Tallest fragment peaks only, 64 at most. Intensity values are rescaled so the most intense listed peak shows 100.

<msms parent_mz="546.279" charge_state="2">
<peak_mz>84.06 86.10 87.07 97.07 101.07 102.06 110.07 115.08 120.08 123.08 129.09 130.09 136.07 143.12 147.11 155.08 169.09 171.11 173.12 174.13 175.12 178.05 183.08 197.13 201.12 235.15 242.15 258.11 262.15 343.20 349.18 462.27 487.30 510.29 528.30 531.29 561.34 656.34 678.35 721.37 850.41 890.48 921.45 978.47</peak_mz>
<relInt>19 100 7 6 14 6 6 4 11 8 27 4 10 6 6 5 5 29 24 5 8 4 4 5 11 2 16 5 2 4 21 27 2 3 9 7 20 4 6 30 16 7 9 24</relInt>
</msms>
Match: LGAEC[+57.0215]VISSR
Confidence: high
Modifications: carbamidomethylation on C5
Formula: C44H78N14O16S
Monoisotopic mass: 1090.5441 Da
Matched intensity: 60%
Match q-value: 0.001
Precursor neutral mass: 1090.543 Da
Residues whose order the peaks leave open: none
Explained peaks:
- imm L/I, 86.10
- imm E, 102.06
- a2, 143.12
- b2, 171.11
- y1, 175.12
- IS internal, 201.12
- b3, 242.15
- GAE internal, 258.11
- y2, 262.15
- y3, 349.18
- y4, 462.27
- y5, 561.34
- y6, 721.37
- y7, 850.41
- y8, 921.45
- y9, 978.47

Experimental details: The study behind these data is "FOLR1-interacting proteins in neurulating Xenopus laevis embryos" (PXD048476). The sample was taken from Xenopus laevis. Proteolysis: trypsin. MS/MS acquired on Q Exactive.